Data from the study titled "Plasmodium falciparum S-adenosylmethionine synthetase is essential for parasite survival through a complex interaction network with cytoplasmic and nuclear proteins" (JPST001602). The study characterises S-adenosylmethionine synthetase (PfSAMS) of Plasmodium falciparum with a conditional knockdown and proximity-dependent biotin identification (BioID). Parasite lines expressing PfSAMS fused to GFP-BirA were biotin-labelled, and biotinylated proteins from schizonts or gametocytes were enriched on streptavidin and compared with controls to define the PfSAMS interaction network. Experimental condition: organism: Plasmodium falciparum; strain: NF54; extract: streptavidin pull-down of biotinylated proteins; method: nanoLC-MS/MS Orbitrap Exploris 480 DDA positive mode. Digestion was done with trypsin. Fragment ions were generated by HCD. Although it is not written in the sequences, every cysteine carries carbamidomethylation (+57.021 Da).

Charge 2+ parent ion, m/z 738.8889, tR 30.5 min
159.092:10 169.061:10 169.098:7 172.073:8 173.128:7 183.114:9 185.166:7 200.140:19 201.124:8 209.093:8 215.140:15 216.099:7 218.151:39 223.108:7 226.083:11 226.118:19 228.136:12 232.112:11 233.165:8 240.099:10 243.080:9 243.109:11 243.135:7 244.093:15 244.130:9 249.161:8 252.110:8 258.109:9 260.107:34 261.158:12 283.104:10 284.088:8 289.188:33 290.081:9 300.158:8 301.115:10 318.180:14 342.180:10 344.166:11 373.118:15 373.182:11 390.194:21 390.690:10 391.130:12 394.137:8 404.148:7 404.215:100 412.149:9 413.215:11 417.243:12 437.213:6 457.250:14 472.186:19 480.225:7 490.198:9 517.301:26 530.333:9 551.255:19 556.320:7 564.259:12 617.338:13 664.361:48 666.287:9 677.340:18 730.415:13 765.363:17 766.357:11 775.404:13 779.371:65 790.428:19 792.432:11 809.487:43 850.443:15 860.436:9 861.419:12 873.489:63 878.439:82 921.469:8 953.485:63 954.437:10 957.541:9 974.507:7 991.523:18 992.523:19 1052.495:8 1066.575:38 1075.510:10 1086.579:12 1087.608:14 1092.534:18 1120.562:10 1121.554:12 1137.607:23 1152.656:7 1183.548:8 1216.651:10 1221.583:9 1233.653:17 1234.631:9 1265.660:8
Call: VCETIPM[Oxidation]VLVGNK as its M+1 isotope
Probability correct: 85%
Molecular formula: C63H110N16O20S2
Monoisotopic mass: 1474.7524 Da
Neutral mass: 1475.763 Da (M+1 peak)
Peak assignments:
232.112: a(2)
244.130: y(2)-NH3
260.107: b(2)
261.158: y(2)
318.180: y(3)
417.243: y(4)
472.186: b(4)-H2O
490.198: b(4)
530.333: y(5)
809.487: y(8)-CH4SO
873.489: y(8)
1087.608: y(10)
1216.651: y(11)
1265.660: b(12)-CH4SO